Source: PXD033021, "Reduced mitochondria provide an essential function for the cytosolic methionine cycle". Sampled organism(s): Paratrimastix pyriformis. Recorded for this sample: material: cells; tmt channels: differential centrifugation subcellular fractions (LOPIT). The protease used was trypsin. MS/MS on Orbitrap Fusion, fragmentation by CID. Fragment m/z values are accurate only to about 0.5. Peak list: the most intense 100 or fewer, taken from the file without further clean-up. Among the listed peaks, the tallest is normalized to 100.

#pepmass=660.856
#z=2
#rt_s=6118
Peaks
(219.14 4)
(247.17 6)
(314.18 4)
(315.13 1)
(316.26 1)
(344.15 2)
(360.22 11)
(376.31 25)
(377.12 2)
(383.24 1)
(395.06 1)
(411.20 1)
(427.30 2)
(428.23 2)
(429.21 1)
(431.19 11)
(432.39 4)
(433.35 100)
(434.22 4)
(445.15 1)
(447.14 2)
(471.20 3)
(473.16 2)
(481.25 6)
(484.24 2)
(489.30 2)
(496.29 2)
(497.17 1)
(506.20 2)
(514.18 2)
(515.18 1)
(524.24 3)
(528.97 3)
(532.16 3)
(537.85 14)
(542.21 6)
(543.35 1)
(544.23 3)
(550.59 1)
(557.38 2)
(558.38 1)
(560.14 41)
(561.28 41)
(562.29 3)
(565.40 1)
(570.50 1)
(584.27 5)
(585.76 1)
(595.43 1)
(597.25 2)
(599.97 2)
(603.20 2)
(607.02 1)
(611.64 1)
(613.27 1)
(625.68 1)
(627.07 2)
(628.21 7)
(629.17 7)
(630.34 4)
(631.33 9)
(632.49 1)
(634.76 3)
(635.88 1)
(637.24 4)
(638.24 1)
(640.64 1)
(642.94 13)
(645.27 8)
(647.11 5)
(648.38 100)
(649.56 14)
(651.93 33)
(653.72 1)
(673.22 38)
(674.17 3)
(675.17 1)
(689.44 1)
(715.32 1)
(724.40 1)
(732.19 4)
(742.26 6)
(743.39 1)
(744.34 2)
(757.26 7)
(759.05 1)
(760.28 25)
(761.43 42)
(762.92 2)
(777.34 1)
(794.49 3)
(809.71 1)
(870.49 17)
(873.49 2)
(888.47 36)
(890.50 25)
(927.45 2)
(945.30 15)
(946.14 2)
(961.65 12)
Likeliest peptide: DMLAEISQGK(tmt)
Confidence: 0.99
Also possible: nothing close
Theoretical neutral mass: 1319.6958 Da
Backbone bonds with an ion: 8 of 9
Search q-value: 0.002
Order taken from the database: D1-M2
Ion assignments:
* 376.31 = y1 +K(tmt)
* 433.35 = y2 +G
* 561.28 = y3 +Q
* 648.38 = y4 +S
* 761.43 = y5 +I
* 890.50 = y6 +E
* 961.65 = y7 +A
* 481.25 = y7²⁺
* 537.85 = y8²⁺ +L
* 247.17 = b2 +DM
* 360.22 = b3 +L
* 431.19 = b4 +A
* 560.14 = b5 +E
* 673.22 = b6 +I
* 760.28 = b7 +S
* 888.47 = b8 +Q
* 945.30 = b9 +G
* 544.23 = y3-NH3
* 631.33 = y4-NH3
* 744.34 = y5-NH3
* 542.21 = b5-H2O
* 742.26 = b7-H2O
* 870.49 = b8-H2O
* 219.14 = a2
* 645.27 = a6
* 651.93 = precursor-H2O²⁺
* 377.12 = y1 isotope
* 434.22 = y2 isotope
* 562.29 = y3 isotope
* 632.49 = y4-NH3 isotope
* 649.56 = y4 isotope
* 674.17 = b6 isotope
* 743.39 = b7-H2O isotope
* 946.14 = b9 isotope